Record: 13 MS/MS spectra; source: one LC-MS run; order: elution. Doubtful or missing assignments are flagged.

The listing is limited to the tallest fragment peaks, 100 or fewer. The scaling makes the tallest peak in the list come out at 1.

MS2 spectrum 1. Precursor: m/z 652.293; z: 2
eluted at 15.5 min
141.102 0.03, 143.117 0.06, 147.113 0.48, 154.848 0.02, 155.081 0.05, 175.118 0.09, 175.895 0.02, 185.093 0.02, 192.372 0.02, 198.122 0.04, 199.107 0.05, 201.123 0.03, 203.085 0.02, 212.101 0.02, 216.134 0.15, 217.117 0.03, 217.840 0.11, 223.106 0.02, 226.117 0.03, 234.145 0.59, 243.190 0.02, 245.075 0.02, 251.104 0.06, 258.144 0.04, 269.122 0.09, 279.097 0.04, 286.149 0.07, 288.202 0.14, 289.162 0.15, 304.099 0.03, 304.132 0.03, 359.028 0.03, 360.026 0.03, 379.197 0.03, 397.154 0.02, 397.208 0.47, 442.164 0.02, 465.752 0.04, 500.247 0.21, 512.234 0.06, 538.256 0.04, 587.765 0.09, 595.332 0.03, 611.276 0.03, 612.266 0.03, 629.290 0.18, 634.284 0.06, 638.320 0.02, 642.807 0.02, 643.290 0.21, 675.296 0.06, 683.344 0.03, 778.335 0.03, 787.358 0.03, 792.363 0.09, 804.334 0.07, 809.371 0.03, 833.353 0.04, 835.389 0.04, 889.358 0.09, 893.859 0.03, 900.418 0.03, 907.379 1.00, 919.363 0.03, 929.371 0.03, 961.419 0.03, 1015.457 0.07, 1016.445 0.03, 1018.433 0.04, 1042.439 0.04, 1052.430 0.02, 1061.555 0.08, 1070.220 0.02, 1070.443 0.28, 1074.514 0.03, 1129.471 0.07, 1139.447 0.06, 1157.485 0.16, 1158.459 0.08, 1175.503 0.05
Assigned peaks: 147.113 y_1, 234.145 y_2, 397.208 y_3, 512.234 y_4, 675.296 y_5, 804.334 y_6, 919.363 y_7, 1018.433 y_8, 587.765 y_9++, 286.149 b_2, 500.247 b_4, 629.290 b_5, 792.363 b_6, 907.379 b_7, 1070.443 b_8, 1157.485 b_9, 216.134 y_2-H2O, 217.117 y_2-NH3, 379.197 y_3-H2O, 269.122 b_2-NH3, 611.276 b_5-H2O, 612.266 b_5-NH3, 889.358 b_7-H2O, 1052.430 b_8-H2O, 1139.447 b_9-H2O, 643.290 precursor-H2O++, 223.106 int YS-CO, 245.075 int DE, 251.104 int YS, 279.097 int YD, 442.164 int YDY
Leading candidate: ERVDEYDYSK
Estimated confidence: very strong
Mods: none; Order taken from the database: none

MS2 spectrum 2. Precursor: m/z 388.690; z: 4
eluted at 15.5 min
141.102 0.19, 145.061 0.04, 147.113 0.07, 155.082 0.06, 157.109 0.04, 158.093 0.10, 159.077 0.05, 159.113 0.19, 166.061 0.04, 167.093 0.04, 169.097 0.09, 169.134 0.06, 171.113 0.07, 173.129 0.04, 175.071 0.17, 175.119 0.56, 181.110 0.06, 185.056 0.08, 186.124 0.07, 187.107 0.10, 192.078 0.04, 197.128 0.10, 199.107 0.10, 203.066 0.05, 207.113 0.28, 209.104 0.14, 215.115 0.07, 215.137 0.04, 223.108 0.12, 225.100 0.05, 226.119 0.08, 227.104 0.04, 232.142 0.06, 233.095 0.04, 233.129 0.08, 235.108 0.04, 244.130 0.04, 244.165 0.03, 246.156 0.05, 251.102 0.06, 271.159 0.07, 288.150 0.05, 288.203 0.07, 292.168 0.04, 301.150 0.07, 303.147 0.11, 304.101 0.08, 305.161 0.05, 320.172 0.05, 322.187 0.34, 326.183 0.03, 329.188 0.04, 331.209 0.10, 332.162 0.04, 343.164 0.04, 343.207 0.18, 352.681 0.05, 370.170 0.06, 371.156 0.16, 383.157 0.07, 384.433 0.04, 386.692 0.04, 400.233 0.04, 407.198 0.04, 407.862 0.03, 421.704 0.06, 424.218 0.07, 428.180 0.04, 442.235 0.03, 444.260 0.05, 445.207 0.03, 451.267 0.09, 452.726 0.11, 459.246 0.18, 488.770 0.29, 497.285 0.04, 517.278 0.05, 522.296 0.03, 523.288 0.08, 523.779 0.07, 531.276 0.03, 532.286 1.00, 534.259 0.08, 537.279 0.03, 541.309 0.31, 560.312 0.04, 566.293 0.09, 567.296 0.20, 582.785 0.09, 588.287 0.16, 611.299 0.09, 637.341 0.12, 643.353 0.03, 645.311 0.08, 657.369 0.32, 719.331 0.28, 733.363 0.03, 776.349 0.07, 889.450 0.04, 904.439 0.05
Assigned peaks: 175.119 y_1, 322.187 y_2, 459.246 y_3, 588.287 y_4, 719.331 y_5, 904.439 y_6, 452.726 y_6++, 534.259 y_7++, 582.785 y_8++, 611.299 y_9++, 407.862 y_9+++, 244.130 b_2, 157.109 y_1-H2O, 158.093 y_1-NH3, 305.161 y_2-NH3, 226.119 b_2-H2O, 227.104 b_2-NH3, 370.170 b_4-H2O, 371.156 b_4-NH3, 384.433 precursor-NH3++++
Leading candidate: KDSGPYK(+57.02)MEHFR
Estimated confidence: weak
Could also be: (+57.02)-KDSGPYKMEHFR - very weak; KDSGPYKM(+57.02)EHFR - very weak

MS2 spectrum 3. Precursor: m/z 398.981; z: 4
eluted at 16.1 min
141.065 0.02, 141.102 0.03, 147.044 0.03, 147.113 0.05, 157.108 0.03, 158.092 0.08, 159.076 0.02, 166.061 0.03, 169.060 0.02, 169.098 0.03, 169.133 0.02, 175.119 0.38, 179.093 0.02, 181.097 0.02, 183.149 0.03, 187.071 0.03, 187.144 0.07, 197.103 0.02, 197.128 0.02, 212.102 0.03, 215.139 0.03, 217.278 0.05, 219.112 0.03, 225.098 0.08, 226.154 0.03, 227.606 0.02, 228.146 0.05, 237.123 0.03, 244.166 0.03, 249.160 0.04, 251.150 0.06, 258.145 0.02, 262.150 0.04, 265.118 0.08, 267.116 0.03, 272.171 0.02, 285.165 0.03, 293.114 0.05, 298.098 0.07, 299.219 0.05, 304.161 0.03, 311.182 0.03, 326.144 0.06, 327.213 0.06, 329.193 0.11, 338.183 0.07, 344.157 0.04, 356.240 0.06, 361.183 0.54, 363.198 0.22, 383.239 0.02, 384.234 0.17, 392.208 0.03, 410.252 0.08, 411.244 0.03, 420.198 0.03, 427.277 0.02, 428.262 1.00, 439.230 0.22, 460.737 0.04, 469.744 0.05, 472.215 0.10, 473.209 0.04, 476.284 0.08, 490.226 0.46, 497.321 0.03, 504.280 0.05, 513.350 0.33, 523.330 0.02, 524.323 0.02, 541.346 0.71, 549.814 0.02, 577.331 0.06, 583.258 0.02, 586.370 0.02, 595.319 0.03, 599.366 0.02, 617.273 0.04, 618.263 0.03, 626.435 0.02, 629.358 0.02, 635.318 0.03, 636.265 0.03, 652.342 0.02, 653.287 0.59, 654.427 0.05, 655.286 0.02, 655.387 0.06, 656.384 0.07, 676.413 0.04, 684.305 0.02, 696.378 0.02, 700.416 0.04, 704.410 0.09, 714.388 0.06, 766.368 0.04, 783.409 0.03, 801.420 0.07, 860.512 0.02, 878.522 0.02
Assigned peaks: 175.119 y_1, 262.150 y_2, 363.198 y_3, 476.284 y_4, 577.331 y_5, 714.388 y_6, 801.420 y_7, 469.744 y_8++, 228.146 b_2, 327.213 b_3, 428.262 b_4, 541.346 b_5, 654.427 b_6, 878.522 b_8, 157.108 y_1-H2O, 158.092 y_1-NH3, 696.378 y_6-H2O, 783.409 y_7-H2O, 392.208 y_7-H2O++, 460.737 y_8-H2O++, 410.252 b_4-H2O, 523.330 b_5-H2O, 524.323 b_5-NH3, 860.512 b_8-H2O, 549.814 b_10-H2O++, 299.219 a_3, 513.350 a_5, 626.435 a_6, 326.144 int SHT, 338.183 int LHS, 439.230 int SHTI
Leading candidate: RAVTLLHSHTITSR with an M+1 precursor
Estimated confidence: very strong
Mods: none; Organism: Bos taurus; Order taken from the database: R1-A2

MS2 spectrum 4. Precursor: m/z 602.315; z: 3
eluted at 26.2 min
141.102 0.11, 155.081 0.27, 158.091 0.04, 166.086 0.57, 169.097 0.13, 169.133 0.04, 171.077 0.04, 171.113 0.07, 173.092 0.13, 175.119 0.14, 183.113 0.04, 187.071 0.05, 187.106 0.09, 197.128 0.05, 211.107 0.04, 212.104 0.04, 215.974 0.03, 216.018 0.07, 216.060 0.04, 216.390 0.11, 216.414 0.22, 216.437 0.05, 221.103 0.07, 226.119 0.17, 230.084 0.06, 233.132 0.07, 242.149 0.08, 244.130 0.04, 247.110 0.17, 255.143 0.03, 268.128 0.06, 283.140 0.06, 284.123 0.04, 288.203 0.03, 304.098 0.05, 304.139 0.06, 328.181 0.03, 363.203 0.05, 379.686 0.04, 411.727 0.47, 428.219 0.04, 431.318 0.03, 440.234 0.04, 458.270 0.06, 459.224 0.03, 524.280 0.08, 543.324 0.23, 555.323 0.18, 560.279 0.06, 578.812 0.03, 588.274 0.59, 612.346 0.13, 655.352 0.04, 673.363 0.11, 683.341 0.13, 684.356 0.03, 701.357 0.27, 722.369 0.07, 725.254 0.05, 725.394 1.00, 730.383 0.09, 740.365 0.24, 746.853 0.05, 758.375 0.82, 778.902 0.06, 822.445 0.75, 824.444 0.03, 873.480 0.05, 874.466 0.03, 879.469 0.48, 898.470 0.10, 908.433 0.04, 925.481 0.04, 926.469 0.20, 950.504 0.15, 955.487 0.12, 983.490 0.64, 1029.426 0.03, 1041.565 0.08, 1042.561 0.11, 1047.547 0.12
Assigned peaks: 175.119 y_1, 288.203 y_2, 458.270 y_4, 555.323 y_5, 612.346 y_6, 725.394 y_7, 363.203 y_7++, 822.445 y_8, 411.727 y_8++, 879.469 y_9, 440.234 y_9++, 950.504 y_10, 524.280 y_11++, 588.274 b_6, 701.357 b_7, 758.375 b_8, 428.219 b_9++, 926.469 b_10, 983.490 b_11, 158.091 y_1-NH3, 683.341 b_7-H2O, 740.365 b_8-H2O, 560.279 a_6, 673.363 a_7, 730.383 a_8, 898.470 a_10, 141.102 int PA-CO, 155.081 int GP, 169.097 int PA, 171.077 int P(+15.99)G, 171.113 int IG, 183.113 int PP(+15.99)-CO, 187.071 int GE, 211.107 int PP(+15.99), 226.119 int GPA, 268.128 int GPP(+15.99), 283.140 int GPAG
Leading candidate: RGSTGEIGPAGPP(+15.99)GPP(+15.99)GLR
Estimated confidence: moderate

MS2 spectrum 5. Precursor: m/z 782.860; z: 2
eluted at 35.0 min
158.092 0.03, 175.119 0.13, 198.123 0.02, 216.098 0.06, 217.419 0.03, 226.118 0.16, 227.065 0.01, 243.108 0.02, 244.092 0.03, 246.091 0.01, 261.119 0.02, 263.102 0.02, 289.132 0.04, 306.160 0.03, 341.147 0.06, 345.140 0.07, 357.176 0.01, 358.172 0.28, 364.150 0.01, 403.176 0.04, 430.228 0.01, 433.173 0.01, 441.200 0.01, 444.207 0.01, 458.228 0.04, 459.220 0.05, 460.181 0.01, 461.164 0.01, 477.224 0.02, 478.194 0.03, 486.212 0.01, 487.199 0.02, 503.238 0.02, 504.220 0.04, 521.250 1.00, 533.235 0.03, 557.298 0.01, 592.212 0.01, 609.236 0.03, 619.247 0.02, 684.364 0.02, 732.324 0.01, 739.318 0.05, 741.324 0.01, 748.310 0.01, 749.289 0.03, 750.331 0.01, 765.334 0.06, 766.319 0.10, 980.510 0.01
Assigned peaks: 261.119 y_2, 358.172 y_3, 459.220 y_4, 216.098 b_2, 345.140 b_3, 458.228 b_4, 557.298 b_5, 243.108 y_2-H2O, 244.092 y_2-NH3, 341.147 y_3-NH3, 732.324 y_6-H2O, 441.200 b_4-NH3, 430.228 a_4, 357.176 int NEI
Leading candidate: TNEIVEEQYTPQN
Estimated confidence: very strong
Mods: none; Organism: Bos taurus; Order taken from the database: T1-N2, E6-Y9, Q12-N13

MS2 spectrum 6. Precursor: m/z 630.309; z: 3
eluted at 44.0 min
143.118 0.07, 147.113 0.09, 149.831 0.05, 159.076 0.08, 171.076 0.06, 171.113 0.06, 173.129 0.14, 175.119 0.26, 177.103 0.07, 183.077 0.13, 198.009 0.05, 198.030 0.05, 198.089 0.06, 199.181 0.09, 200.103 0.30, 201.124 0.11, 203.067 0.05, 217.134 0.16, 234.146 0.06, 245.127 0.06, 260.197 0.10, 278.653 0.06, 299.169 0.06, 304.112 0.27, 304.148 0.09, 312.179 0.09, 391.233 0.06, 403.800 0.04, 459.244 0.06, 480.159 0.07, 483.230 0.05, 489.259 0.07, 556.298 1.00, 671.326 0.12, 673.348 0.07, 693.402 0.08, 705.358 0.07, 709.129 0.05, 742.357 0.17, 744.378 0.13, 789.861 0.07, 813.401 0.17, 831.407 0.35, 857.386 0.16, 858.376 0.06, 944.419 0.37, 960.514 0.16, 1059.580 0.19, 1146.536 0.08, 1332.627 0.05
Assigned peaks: 175.119 y_1, 312.179 y_2, 459.244 y_3, 556.298 y_4, 278.653 y_4++, 671.326 y_5, 742.357 y_6, 857.386 y_7, 944.419 y_8, 489.259 b_4, 673.348 b_6, 744.378 b_7, 831.407 b_8, 1146.536 b_11, 1332.627 b_13, 813.401 b_8-H2O, 177.103 a_2, 159.076 int SA, 173.129 int SL-CO, 201.124 int SL, 203.067 int SD, 217.134 int PF-CO, 245.127 int PF
Leading candidate: GFRQPSASLSDADPFHR with an M+1 precursor
Estimated confidence: very strong
Mods: none; Organism: Bos taurus; Order taken from the database: G1-Q4, P5-S6

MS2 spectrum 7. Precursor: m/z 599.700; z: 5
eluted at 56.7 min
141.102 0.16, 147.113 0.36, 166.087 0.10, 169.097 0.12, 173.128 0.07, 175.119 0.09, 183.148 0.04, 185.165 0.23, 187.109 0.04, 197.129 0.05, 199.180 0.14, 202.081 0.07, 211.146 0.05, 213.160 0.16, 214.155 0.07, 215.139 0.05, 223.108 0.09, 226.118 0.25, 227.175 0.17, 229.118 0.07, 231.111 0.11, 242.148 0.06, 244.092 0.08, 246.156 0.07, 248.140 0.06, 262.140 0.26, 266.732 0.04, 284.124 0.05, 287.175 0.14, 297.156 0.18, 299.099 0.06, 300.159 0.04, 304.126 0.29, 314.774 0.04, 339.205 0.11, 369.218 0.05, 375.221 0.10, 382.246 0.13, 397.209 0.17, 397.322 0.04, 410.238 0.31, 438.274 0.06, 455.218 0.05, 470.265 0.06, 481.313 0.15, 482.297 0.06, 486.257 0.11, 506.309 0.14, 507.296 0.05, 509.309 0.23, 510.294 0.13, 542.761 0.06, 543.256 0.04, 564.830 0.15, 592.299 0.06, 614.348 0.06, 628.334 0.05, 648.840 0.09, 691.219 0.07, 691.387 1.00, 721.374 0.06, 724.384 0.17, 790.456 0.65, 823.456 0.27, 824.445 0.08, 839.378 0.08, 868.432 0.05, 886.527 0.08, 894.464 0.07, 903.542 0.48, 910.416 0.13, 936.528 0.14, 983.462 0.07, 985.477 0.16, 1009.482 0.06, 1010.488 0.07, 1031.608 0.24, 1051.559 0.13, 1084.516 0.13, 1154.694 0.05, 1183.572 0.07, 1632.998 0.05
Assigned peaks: 147.113 y_1, 470.265 y_4, 721.374 y_6, 868.432 y_7, 983.462 y_8, 1084.516 y_9, 542.761 y_9++, 1183.572 y_10, 592.299 y_10++, 648.840 y_11++, 839.378 b_8-NH3, 910.416 b_9-NH3, 455.218 b_9-H2O++, 1009.482 b_10-NH3, 248.140 a_2, 1010.488 b_10-NH3 M+1
Leading candidate: QFAGPHFAAVNSNNEIIVTDFHNHSVK with an M+1 precursor
Estimated confidence: strong
Mods: none; Organism: Bos taurus; Order taken from the database: Q1-I16, H22-N23, H24-V26

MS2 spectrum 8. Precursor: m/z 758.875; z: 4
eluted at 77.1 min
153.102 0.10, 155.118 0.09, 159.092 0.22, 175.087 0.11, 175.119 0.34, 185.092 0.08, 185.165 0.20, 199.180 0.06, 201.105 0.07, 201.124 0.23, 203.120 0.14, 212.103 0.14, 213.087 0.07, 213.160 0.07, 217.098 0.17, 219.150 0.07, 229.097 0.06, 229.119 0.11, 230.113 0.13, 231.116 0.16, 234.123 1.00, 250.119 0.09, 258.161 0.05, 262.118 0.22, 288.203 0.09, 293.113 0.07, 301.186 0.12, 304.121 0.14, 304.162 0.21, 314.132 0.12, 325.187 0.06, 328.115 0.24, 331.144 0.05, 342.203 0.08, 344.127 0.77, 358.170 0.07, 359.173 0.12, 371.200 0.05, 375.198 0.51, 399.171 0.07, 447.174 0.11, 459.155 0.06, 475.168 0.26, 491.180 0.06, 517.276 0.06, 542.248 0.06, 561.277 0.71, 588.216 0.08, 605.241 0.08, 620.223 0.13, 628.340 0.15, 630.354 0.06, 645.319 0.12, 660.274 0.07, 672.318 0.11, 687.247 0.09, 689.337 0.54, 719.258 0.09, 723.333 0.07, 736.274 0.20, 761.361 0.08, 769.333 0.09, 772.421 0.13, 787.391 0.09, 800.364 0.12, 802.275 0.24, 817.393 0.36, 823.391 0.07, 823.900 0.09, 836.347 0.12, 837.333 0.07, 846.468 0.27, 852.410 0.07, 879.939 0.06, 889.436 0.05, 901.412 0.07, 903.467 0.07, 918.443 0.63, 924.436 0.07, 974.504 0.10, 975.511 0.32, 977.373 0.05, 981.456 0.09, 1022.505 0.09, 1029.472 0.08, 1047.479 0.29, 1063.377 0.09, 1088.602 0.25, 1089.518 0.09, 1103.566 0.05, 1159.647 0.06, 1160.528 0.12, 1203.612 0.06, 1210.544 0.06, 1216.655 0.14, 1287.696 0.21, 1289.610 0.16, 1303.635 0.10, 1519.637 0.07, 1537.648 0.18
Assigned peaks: 371.200 y_3, 1289.610 y_12, 645.319 y_12++, 823.391 y_15++, 879.939 y_16++, 836.347 b_8, 1160.528 b_11, 1203.612 y_22-NH3++, 719.258 b_7-H2O
Leading candidate: DSGEGYQVPNIILDIQPGGNHVIEDSHK with an M+1 precursor
Estimated confidence: weak

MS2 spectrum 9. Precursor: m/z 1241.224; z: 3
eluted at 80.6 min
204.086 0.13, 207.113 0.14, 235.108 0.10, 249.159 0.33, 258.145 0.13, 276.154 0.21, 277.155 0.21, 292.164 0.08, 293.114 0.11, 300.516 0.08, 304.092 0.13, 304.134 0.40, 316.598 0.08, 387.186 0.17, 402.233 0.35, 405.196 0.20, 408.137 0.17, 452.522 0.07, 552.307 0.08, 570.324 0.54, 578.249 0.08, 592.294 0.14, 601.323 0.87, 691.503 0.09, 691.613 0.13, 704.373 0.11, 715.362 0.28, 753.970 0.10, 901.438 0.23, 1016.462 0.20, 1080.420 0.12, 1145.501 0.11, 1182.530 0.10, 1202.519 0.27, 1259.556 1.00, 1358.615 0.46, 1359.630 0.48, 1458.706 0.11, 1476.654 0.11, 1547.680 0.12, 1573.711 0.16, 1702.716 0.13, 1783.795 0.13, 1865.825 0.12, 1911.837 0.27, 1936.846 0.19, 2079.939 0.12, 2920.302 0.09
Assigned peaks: 276.154 y_2, 405.196 y_3, 601.323 y_5, 715.362 y_6, 901.438 y_7, 1016.462 y_8, 1145.501 y_9, 1202.519 y_10, 1259.556 y_11, 1358.615 y_12, 277.155 b_2, 1080.420 b_9, 1783.795 b_15, 258.145 y_2-H2O, 387.186 y_3-H2O, 1547.680 y_27-NH3++, 249.159 a_2, 207.113 int AY-CO, 235.108 int AY, 292.164 int YK, 293.114 int YE, 408.137 int YED, 1359.630 y_12 M+1
Leading candidate: LYTDDEDDIYKANNIAYEDVVGGEDWNPVEEK with an M+3 precursor
Estimated confidence: strong
Mods: none; Organism: Bos taurus; Order taken from the database: L1-Y2, T3-I9, Y10-I15, A16-V20, P28-V29, E31-K32

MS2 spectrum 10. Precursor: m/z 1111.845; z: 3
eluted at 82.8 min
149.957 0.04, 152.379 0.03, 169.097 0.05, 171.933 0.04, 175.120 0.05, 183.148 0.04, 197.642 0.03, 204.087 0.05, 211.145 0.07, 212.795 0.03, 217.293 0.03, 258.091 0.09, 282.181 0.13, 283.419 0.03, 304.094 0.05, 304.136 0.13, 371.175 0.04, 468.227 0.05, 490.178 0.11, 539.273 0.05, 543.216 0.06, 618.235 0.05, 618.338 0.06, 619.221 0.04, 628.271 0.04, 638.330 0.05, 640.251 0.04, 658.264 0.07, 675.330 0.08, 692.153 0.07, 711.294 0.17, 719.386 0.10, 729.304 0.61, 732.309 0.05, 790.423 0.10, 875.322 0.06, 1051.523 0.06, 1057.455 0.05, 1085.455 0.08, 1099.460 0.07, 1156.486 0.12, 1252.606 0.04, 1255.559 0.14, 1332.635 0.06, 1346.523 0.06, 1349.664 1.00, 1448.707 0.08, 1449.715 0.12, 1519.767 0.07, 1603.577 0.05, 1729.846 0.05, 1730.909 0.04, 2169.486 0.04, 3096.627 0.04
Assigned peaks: 175.120 y_1, 618.338 y_5, 719.386 y_6, 790.423 y_7, 1051.523 y_9, 1252.606 y_11, 1349.664 y_12, 675.330 y_12++, 1448.707 y_13, 1519.767 y_14, 490.178 b_5, 658.264 b_7, 729.304 b_8, 1099.460 b_11, 1346.523 b_13, 1332.635 y_12-NH3, 640.251 b_7-H2O, 711.294 b_8-H2O, 169.097 int PA, 183.148 int PL-CO, 211.145 int PL, 258.091 int PC(+57.02), 282.181 int PLA, 371.175 int PC(+57.02)I, 468.227 int PC(+57.02)PL, 618.235 int PC(+57.02)ISC(+57.02), 638.330 int PC(+57.02)PLAV, 1449.715 y_13 M+1
Leading candidate: TGSEDPAAPC(+57.02)ISC(+57.02)PC(+57.02)PLAVPSNNFATGC(+57.02)ILR with an M+1 precursor
Estimated confidence: strong
Mods: carbamidomethylation on C10, carbamidomethylation on C13, carbamidomethylation on C15 and carbamidomethylation on C28; Organism: Bos taurus; Order taken from the database: T1-D5, P6-A7, P9-I11, S12-C13, P14-L17, S21-N22, N23-F24, G27-L30

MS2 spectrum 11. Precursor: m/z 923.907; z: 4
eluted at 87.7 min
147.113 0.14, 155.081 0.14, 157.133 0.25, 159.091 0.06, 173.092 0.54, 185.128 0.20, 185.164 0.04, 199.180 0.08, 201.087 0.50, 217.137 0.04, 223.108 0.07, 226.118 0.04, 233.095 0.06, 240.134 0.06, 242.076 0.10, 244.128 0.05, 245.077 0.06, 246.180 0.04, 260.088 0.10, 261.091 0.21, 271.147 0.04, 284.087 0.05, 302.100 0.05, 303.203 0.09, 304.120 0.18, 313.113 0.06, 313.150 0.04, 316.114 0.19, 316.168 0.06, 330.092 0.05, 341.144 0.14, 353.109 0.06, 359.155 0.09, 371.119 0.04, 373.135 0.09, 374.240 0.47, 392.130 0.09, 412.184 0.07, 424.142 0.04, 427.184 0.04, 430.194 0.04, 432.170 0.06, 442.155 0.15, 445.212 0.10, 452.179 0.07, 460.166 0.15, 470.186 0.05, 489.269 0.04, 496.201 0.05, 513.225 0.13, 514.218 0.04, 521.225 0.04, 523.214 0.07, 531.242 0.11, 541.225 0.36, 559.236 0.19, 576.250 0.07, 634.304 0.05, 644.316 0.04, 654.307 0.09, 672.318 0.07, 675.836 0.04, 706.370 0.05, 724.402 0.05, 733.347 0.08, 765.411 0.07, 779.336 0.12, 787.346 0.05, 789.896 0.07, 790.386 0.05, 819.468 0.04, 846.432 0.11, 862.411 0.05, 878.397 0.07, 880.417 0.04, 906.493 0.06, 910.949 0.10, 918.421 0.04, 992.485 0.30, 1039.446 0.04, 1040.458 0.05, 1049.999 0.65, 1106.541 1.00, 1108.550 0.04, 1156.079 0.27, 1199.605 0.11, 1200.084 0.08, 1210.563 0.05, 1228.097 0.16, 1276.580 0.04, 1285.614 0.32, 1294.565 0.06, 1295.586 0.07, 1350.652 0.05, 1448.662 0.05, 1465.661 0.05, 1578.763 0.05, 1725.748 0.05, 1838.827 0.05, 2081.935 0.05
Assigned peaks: 147.113 y_1, 246.180 y_2, 374.240 y_3, 706.370 y_7, 819.468 y_8, 906.493 y_9, 185.128 b_2, 316.168 b_3, 445.212 b_4, 576.250 b_5, 1448.662 b_12, 1276.580 y_23-H2O++, 157.133 a_2, 159.091 immonium W
Leading candidate: AIMEMIDWMNNVEHQTEDEDSEHSLSSASQVK with an M+2 precursor
Estimated confidence: strong
Mods: none; Order taken from the database: A1-I2, I6-V12, E13-H23, S26-S29

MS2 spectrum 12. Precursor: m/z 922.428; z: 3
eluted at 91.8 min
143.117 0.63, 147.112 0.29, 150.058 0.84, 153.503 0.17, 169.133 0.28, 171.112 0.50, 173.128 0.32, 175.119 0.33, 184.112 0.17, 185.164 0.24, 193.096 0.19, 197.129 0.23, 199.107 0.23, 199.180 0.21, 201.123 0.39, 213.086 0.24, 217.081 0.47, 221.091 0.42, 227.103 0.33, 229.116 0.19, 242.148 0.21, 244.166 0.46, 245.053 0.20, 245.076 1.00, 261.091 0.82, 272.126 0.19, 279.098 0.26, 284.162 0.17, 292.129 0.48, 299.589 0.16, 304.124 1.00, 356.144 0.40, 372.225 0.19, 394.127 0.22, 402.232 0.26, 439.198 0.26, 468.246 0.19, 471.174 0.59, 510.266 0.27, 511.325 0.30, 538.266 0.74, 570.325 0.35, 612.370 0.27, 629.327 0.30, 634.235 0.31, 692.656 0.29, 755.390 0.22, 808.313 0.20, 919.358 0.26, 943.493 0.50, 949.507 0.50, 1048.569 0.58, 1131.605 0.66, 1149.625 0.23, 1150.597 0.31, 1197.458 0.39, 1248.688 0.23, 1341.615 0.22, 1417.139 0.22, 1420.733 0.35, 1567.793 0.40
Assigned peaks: 150.058 y_1, 279.098 y_2, 394.127 y_3, 1197.458 y_10, 221.091 b_2, 292.129 b_3, 439.198 b_4, 538.266 b_5, 949.507 b_9, 1048.569 b_10, 1149.625 b_11, 1248.688 b_12, 1420.733 b_14, 1567.793 b_15, 261.091 y_2-H2O, 1131.605 b_11-H2O, 193.096 a_2, 510.266 a_5, 356.144 int PEE, 471.174 int PEED, 634.235 int PEEDY
Leading candidate: YGAFVKPSVVTVGDFPEEDYGLDEM with an M+1 precursor
Estimated confidence: very strong
Mods: none; Organism: Bos taurus; Order taken from the database: Y1-G2, K6-V9, G13-D14, P16-L22

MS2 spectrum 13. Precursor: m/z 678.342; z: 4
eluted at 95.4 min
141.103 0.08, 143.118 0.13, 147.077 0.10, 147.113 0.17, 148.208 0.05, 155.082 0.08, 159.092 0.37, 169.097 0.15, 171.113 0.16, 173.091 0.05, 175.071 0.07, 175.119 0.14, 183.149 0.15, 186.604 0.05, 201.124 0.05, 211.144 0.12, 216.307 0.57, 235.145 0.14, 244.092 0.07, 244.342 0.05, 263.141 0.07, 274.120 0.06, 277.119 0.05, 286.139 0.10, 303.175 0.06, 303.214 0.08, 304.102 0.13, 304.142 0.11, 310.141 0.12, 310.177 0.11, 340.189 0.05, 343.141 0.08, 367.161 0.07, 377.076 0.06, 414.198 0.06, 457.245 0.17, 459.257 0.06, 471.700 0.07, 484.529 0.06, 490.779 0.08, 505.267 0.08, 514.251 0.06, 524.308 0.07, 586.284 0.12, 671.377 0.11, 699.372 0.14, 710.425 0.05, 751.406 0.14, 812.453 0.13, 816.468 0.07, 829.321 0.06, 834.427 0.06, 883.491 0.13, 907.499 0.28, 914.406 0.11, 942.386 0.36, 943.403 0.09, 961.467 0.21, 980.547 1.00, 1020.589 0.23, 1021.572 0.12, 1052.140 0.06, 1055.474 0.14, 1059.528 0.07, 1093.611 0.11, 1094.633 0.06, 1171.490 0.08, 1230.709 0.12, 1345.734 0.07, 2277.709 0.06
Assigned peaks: 175.119 y_1, 303.214 y_2, 751.406 y_6, 907.499 y_8, 303.175 y_8+++, 1020.589 y_9, 1230.709 y_11, 1345.734 y_12, 175.071 b_2, 1171.490 b_10, 343.141 b_3-H2O, 147.077 a_2, 310.141 int PPD, 367.161 int GPPD, 159.092 immonium W
Leading candidate: SSWWAHVEMGPPDPILGVTEAFKR
Estimated confidence: strong
Mods: none; Order taken from the database: W3-G10, P14-I15, G17-V18, T19-F22

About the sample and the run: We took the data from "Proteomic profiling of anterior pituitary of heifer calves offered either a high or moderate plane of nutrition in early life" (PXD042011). The analysed material came from Bos taurus. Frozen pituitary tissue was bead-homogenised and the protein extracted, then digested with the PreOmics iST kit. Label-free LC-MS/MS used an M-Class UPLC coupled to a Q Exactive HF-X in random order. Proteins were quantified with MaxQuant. Sample conditions: material: anterior pituitary; time: 21 weeks of age. Protease used: trypsin. How were the ions fragmented? By HCD.